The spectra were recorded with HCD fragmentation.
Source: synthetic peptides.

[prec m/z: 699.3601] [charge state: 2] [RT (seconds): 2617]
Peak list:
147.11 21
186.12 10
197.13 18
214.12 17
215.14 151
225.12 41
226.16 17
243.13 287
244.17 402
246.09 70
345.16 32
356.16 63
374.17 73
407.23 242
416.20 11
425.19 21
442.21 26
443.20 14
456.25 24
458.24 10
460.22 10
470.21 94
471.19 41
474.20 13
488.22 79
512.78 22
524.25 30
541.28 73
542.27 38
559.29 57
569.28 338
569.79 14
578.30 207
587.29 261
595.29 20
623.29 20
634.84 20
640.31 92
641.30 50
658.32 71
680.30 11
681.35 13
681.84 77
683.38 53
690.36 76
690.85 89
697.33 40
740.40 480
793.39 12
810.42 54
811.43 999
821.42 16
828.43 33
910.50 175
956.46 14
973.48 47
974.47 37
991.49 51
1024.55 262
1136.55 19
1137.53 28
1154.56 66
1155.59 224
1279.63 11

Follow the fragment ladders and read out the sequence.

Precursor neutral mass is 1396.706 Da (m/z 699.3601, charge state 2+).

With water plus a proton (19.018) as the starting point, the y ladder from the C-terminus reads:
y1 147.11: +128.09 = K
y2 244.17: +97.06 = P
y3 407.23: +163.06 = Y
y5 683.38: +276.15 = a gap, perhaps L/I + Y
y6 740.40: +57.02 = G
y7 811.43: +71.03 = A
y8 910.50: +99.07 = V
y9 1024.55: +114.05 = N
y10 1155.59: +131.04 = M
Gap from the last y ion to MH+: 242.12 = a gap, perhaps E + L/I, or K + N

Here is the b series, read from the N-terminus and starting from a proton (1.007):
b2 243.13: +242.12 = a gap, perhaps E + L/I, or K + N
b3 374.17: +131.04 = M
b4 488.22: +114.05 = N
b5 587.29: +99.07 = V
b6 658.32: +71.03 = A
b8 828.43: +170.11 = a gap, perhaps A + V, or G + L/I
b9 991.49: +163.06 = Y
b10 1154.56: +163.07 = Y
What remains between the final b ion and the whole peptide (MH+, less water)? 225.14 = a gap, perhaps K + P

Joining the ladders at b 828.43 and y 683.38: 113.09 = L/I

Sequence with mass gaps: [gap 242.12]MNVAGLYYPK. Leu and Ile weigh the same, so both are written L.

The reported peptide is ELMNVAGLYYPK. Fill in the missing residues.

242.12 Da is EL, whose residues add up to 242.127.
Total: 1396.706 Da calculated, 1396.706 Da from the precursor.

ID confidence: 0.99
Explained peaks: 147.11 [y1] | 186.12 [internal NV-CO] | 214.12 [internal NV] | 215.14 [a2] | 225.12 [b2-H2O] | 226.16 [y2-H2O] | 243.13 [b2] | 244.17 [y2] | 246.09 [internal MN] | 345.16 [internal MNV] | 356.16 [b3-H2O] | 374.17 [b3] | 407.23 [y3] | 416.20 [internal MNVA] | 458.24 [internal LMNV] | 460.22 [a4] | 470.21 [b4-H2O] | 471.19 [b4-NH3] | 488.22 [b4] | 512.78 [y9 2+] | 559.29 [a5] | 569.28 [b5-H2O] | 569.79 [y10-NH3 2+] | 578.30 [y10 2+] | 587.29 [b5] | 634.84 [y11 2+] | 640.31 [b6-H2O] | 641.30 [b6-NH3] | 658.32 [b6] | 683.38 [y5] | 690.36 [precursor-H2O 2+] | 690.85 [precursor-NH3 2+] | 697.33 [b7-H2O] | 740.40 [y6] | 810.42 [b8-H2O] | 811.43 [y7] | 828.43 [b8] | 910.50 [y8] | 973.48 [b9-H2O] | 974.47 [b9-NH3] | 991.49 [b9] | 1024.55 [y9] | 1136.55 [b10-H2O] | 1137.53 [b10-NH3] | 1154.56 [b10] | 1155.59 [y10]